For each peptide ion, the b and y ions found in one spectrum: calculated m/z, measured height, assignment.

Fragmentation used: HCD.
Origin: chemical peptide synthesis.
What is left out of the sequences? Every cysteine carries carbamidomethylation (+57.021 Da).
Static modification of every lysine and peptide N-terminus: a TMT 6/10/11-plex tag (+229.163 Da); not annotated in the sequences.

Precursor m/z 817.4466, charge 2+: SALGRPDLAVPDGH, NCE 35
156.077, 509 y1 | 213.098, 440 y2 | 317.202, 90 b1 | 328.125, 130 y3 |
388.239, 100 b2 | 425.178, 999 y4 | 463.766, 390 b7++ | 501.323, 70 b3 |
520.309, 90 b8++ | 524.246, 80 y5 | 555.827, 320 b9++ | 558.345, 40 b4 |
595.283, 20 y6 | 605.361, 430 b10++ | 653.888, 60 b11++ | 659.349, 20 y13++ |
708.367, 70 y7 | 711.401, 989 b12++ | 714.446, 120 b5 | 739.912, 170 b13++ |
920.447, 30 y9 | 926.526, 350 b7 | 1039.610, 70 b8 | 1110.647, 290 b9 |
1133.570, 50 y11 | 1209.715, 500 b10 | 1246.654, 40 y12 | 1317.691, 50 y13 |
1421.795, 150 b12

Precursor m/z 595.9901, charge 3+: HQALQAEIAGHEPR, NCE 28
175.119, 40 y1 | 248.147, 70 b2++ | 269.640, 60 y4++ | 272.172, 470 y2 |
283.666, 340 b3++ | 298.151, 50 y5++ | 333.670, 130 y6++ | 340.208, 160 b4++ |
367.229, 70 b1 | 390.212, 90 y7++ | 401.214, 70 y3 | 404.237, 669 b5++ |
439.756, 480 b6++ | 454.733, 40 y8++ | 495.288, 80 b2 | 504.277, 999 b7++ |
538.273, 110 y4 | 554.281, 70 y10++ | 560.819, 230 b8++ | 566.325, 160 b3 |
595.295, 709 y5 | 610.823, 50 y11++ | 666.332, 619 y6 | 679.409, 340 b4 |
710.371, 40 y13++ | 757.899, 400 b12++ | 779.416, 340 y7 | 807.467, 100 b5 |
878.505, 70 b6 | 908.458, 190 y8 | 979.496, 280 y9 | 1007.547, 170 b7 |
1107.554, 90 y10

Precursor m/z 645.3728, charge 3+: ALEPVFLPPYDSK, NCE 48
301.207, 490 b1 | 376.276, 220 y1 | 414.291, 410 b2 | 419.729, 70 y5++ |
463.308, 480 y2 | 468.255, 90 y6++ | 543.334, 999 b3 | 578.335, 360 y3 |
640.387, 330 b4 | 739.455, 430 b5 | 741.398, 260 y4 | 838.451, 190 y5 |
886.524, 90 b6 | 935.504, 50 y6 | 999.608, 20 b7

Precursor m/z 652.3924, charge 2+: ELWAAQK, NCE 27
359.213, 999 b1 | 376.276, 529 y1 | 472.297, 949 b2 | 504.334, 340 y2 |
575.371, 579 y3 | 646.409, 869 y4 | 658.376, 699 b3 | 729.413, 430 b4 |
800.450, 260 b5 | 832.488, 679 y5 | 928.509, 150 b6 | 945.572, 440 y6

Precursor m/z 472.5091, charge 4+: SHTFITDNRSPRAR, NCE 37
175.119, 827 y1 | 227.634, 637 b2++ | 246.156, 103 y2 | 278.158, 740 b3++ |
286.167, 896 y7+++ | 317.202, 293 b1 | 351.692, 396 b4++ | 428.747, 844 y7++ |
444.909, 241 y11+++ | 454.261, 999 b2 | 478.592, 310 y12+++ | 486.260, 327 y8++ |
516.272, 310 b7++ | 536.784, 655 y9++ | 555.309, 465 b3 | 571.639, 207 b13+++ |
593.326, 448 y10++ | 666.860, 396 y11++ | 702.377, 155 b4 | 717.384, 138 y12++

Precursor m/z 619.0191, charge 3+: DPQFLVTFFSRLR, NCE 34
175.119, 250 y1 | 345.197, 749 b1 | 570.308, 500 b3 | 717.377, 500 b4 |
755.930, 999 y12++ | 830.461, 250 b5

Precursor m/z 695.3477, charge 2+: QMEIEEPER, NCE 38
175.119, 879 y1 | 358.229, 490 b1 | 401.214, 999 y3 | 489.269, 210 b2 |
530.257, 430 y4 | 618.312, 549 b3 | 659.299, 80 y5 | 731.396, 300 b4 |
772.384, 180 y6 | 860.439, 539 b5 | 901.426, 70 y7 | 989.481, 490 b6 |
1032.467, 260 y8 | 1215.576, 80 b8

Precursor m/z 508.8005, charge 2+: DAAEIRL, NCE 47
132.102, 40 y1 | 288.203, 899 y2 | 345.197, 400 b1 | 401.287, 340 y3 |
416.234, 549 b2 | 443.253, 10 b6++ | 487.271, 809 b3 | 530.330, 20 y4 |
601.367, 30 y5 | 616.314, 999 b4 | 672.404, 240 y6 | 729.398, 80 b5

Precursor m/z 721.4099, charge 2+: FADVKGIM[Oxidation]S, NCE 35
253.085, 40 y2 | 377.239, 370 b1 | 448.276, 180 b2 | 510.318, 280 b5++ |
538.829, 420 b6++ | 563.303, 999 b3 | 595.371, 599 b7++ | 662.371, 200 b4 |
668.889, 130 b8++ | 780.449, 30 y5 | 879.517, 110 y6 | 994.544, 20 y7 |
1065.581, 40 y8 | 1076.651, 10 b6

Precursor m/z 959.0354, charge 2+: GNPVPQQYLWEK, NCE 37
287.192, 220 b1 | 376.276, 509 y1 | 401.235, 999 b2 | 498.287, 649 b3 |
505.318, 300 y2 | 597.356, 849 b4 | 660.861, 30 y8++ | 691.398, 470 y3 |
694.409, 20 b5 | 804.482, 230 y4 | 822.467, 80 b6 | 967.545, 180 y5 |
1095.604, 120 y6 | 1113.589, 90 b8 | 1223.662, 40 y7 | 1226.673, 60 b9 |
1320.715, 549 y8 | 1412.752, 20 b10 | 1419.783, 20 y9 | 1516.836, 60 y10 |
1541.795, 20 b11

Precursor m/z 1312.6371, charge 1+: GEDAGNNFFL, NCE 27
287.192, 40 b1 | 416.234, 170 b2 | 531.261, 999 b3 | 602.298, 290 b4 |
659.320, 180 b5 | 773.363, 340 b6 | 782.383, 20 y7 | 887.406, 549 b7 |
897.410, 10 y8 | 1034.474, 829 b8 | 1181.542, 759 b9

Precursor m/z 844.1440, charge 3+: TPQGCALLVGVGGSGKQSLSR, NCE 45
175.119, 420 y1 | 262.151, 120 y2 | 331.218, 889 b1 | 375.235, 80 y3 |
462.267, 120 y4 | 556.329, 370 b3 | 574.833, 30 y9++ | 590.326, 90 y5 |
603.344, 70 y10++ | 613.351, 340 b4 | 652.878, 30 y11++ | 681.389, 120 y12++ |
730.923, 80 y13++ | 773.381, 599 b5 | 787.465, 60 y14++ | 844.418, 999 b6 |
947.584, 20 y6 | 957.503, 589 b7 | 959.541, 50 y17++ | 1004.605, 80 y7 |
1070.587, 180 b8 | 1091.637, 50 y8 | 1100.607, 70 y20++ | 1148.658, 110 y9 |
1169.655, 80 b9 | 1205.680, 509 y10 | 1226.677, 50 b10 | 1304.748, 170 y11 |
1325.745, 20 b11 | 1361.770, 519 y12 | 1460.838, 290 y13 | 1573.922, 130 y14 |
1687.006, 50 y15